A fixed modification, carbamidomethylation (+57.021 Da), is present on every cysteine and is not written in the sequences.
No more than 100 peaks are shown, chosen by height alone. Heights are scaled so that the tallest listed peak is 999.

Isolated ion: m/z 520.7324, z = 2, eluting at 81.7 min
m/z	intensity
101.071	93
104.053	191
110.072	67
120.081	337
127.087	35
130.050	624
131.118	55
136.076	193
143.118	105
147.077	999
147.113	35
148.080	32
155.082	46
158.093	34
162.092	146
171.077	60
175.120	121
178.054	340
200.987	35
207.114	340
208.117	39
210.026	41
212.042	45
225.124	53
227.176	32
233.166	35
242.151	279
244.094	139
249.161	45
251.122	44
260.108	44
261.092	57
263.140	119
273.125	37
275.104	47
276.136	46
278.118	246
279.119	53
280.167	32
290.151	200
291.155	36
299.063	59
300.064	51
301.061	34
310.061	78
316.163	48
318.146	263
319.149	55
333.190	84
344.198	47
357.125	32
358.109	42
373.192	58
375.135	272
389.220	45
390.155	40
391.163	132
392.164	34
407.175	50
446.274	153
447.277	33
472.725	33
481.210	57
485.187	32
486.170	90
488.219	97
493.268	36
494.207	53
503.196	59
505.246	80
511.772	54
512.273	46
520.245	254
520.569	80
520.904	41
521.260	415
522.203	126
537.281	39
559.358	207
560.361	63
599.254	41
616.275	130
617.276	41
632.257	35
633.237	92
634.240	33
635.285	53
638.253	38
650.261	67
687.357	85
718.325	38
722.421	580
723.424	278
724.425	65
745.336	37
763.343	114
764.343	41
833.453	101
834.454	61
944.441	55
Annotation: y1 +Q = 147.077 | y2 +M = 278.118 | b2 +IQ = 242.151 | b3 +M = 373.192 | b4 +D = 488.219 | b5 +Q = 616.275 | b6 +F = 763.343 | y1-NH3 = 130.050 | y2-H2O = 260.108 | y2-NH3 = 261.092 | y3-H2O = 407.175 | y5-H2O = 650.261 | b2-NH3 = 225.124 | b5-NH3 = 599.254 | b6-H2O = 745.336 | QMD internal = 375.135 | DQF internal = 391.163 | QMDQ internal = 503.196 | MDQF internal = 522.203 | imm. Q = 101.071 | imm. M = 104.053 | imm. F = 120.081 | y1 M+1 = 148.080 | y2 M+1 = 279.119 | DQF internal M+1 = 392.164 | b5 M+1 = 617.276 | b6 M+1 = 764.343
Candidates, best first: {"IQMDQFMQ": "99%"}
Mods: none | Molecular formula: C44H69N11O14S2 | Theoretical neutral mass: 1039.4467 Da | Share of listed intensity explained: 39% | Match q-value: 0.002 | Protein: Laminin subunit gamma-2 (LAMC2, Q13753) | Protein positions: 618-625 | Measured neutral mass: 1039.450 Da | Cleavage: one end was not made by the enzyme | Order taken from the database: I1-Q2

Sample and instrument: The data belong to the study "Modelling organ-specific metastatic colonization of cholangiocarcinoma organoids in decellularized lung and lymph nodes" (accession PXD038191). The sample analysed here came from Homo sapiens. The sample: material: decellularized lung tissue. The digesting enzyme was trypsin. The instrument was Orbitrap Fusion Lumos, and the fragmentation method was HCD.